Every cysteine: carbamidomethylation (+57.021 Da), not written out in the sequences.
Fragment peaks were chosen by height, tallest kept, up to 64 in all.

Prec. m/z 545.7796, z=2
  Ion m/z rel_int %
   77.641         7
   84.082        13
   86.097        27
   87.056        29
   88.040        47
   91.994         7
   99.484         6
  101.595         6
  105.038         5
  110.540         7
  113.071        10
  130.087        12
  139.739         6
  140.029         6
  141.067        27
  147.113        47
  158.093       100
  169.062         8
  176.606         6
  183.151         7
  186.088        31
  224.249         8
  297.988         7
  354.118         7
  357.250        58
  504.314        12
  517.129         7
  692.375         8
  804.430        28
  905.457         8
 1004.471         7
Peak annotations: 84.082: imm. K-NH3, 86.097: imm. L/I, 87.056: a1, 130.087: y1-NH3, 147.113: y1, 158.093: a2, 169.062: b2-NH3, 186.088: b2, 357.250: y3, 504.314: y4, 804.430: y7, 905.457: y8
Possible identities:
- NATGNEFPIK 99%
Chemical formula: C48H75N13O16; Calculated mass: 1089.5455 Da; Mass error: -0.8 ppm; Intensity explained: 66%; Bonds covered: 5 of 9; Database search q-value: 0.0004; Protein's organism: Sordaria macrospora; Measured neutral mass: 1089.545 Da; Order not fixed by the main ion series: N1-A2, G4-E6, P8-I9

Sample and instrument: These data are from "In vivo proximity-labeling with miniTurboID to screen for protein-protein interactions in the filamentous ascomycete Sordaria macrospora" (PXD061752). Sample source (organism): Sordaria macrospora. Conditions of this sample: material: mycelium, biotin affinity-enriched proteins; medium: Biomalt maize medium. The proteins had been digested by trypsin. The instrument was Q Exactive HF. Peaks come from MaxQuant's processed lists, in which most multiply charged fragments are given as 1+.